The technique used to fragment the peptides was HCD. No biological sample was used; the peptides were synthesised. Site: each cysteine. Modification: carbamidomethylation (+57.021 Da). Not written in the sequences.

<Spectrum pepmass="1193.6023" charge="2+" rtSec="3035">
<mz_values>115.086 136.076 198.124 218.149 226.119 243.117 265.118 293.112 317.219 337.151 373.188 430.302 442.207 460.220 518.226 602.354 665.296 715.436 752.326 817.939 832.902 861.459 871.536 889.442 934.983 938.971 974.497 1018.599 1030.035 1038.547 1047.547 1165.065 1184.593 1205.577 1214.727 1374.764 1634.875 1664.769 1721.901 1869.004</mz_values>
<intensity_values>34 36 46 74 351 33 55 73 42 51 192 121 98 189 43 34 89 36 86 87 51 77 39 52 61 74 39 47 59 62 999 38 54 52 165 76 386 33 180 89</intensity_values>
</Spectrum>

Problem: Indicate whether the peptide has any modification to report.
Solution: No.

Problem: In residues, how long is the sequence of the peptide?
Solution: 20 residues long.

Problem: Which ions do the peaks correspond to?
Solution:
1047.547 → y18++
1634.875 → y14
226.119 → internal PQ
373.188 → internal PQF
460.220 → internal PQFS
1721.901 → y15
1214.727 → y11
430.302 → y4
665.296 → b5
817.939 → y14++
752.326 → b6
861.459 → y15++
1374.764 → y12
218.149 → y2
293.112 → b2
1038.547 → y18-H2O++
934.983 → y16++
265.118 → a2
1184.593 → p-H2O++
1018.599 → y9
198.124 → internal PQ-CO
518.226 → b4
317.219 → y3
871.536 → y8
136.076 → Imm-Y
715.436 → y7
602.354 → y6

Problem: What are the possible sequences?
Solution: YEPQFSPYCPVFRIGDLVAK
Match confidence: 99%
Alternative assignments: n/a

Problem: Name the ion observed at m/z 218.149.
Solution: m/z 218.149 is identified as y2, representing the last 2 residues (AK), charge 1+.